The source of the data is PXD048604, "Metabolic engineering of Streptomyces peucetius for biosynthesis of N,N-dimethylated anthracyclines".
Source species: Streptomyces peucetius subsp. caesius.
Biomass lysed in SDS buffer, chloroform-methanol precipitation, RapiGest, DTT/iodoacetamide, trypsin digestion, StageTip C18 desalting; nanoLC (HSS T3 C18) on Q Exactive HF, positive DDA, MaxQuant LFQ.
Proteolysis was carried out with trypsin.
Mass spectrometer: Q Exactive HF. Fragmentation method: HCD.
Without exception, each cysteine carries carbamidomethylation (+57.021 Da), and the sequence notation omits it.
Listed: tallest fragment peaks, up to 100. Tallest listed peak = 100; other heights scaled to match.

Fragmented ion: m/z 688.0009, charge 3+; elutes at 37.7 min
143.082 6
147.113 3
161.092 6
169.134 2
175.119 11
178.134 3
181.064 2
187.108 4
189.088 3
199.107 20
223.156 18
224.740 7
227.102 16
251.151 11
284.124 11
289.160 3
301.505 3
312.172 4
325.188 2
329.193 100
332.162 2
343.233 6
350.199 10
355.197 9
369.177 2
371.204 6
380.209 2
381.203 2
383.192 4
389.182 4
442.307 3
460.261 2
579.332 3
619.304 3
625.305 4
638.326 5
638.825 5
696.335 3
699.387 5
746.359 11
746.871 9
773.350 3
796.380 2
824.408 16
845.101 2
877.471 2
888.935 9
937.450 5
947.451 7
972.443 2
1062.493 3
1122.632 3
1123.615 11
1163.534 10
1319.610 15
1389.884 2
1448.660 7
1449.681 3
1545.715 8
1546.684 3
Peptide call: STPEGVTDYVQADVRDPGR (high)
Matched intensity: 56%
Backbone bonds with an ion: 8 of 18
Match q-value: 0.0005
Measured neutral mass: 2060.981 Da
Order not fixed by the main ion series: S1-T2, G5-V6, T7-D8, Y9-D13, V14-D16, P17-G18
Annotation:
| m/z | ion |
|---|---|
| 161.092 | a2 |
| 175.119 | y1 |
| 189.088 | b2 |
| 199.107 | int(TP) |
| 227.102 | int(PE) |
| 284.124 | int(PEG) |
| 312.172 | y3-NH3 |
| 329.193 | y3 |
| 350.199 | y6++ |
| 371.204 | int(DVR) |
| 383.192 | int(PEGV) |
| 625.305 | y17+++ |
| 638.326 | y11++ |
| 638.825 | y11++ 13C |
| 699.387 | y6 |
| 746.359 | y13++ |
| 824.408 | y15++ |
| 888.935 | y16++ |
| 937.450 | y17++ |